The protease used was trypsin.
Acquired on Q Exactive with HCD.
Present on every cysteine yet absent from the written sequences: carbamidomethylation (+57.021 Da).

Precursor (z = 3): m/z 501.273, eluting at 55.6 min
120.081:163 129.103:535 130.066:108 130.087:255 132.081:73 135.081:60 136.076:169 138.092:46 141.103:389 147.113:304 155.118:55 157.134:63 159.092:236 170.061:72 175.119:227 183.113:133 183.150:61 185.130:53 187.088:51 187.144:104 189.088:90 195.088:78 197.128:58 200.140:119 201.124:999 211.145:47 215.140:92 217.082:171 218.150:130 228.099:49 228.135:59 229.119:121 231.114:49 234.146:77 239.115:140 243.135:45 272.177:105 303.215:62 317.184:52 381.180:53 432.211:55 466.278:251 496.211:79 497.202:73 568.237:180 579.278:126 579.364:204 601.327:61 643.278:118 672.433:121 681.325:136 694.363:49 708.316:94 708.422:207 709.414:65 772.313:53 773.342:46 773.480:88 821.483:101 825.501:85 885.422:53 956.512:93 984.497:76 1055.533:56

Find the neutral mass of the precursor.
By the relation M = (m/z − 1.00728) × 3, M is 1500.797 Da.

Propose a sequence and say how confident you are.
THEEALLEIYKR
Probability correct: 99%

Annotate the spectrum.
466.278: y3
175.119: y1
579.364: y4
568.237: b5
136.076: Imm-Y
239.115: b2
681.325: b6
821.483: y6
497.202: b4
303.215: y2

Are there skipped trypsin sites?
1, after K11.

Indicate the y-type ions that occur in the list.
y1, y2, y3, y4 and y6.

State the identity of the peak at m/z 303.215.
The ion y2 gives the peak at m/z 303.215; it corresponds to the last 2 residues (KR), charge 1+.

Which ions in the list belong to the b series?
b2, b4, b5 and b6.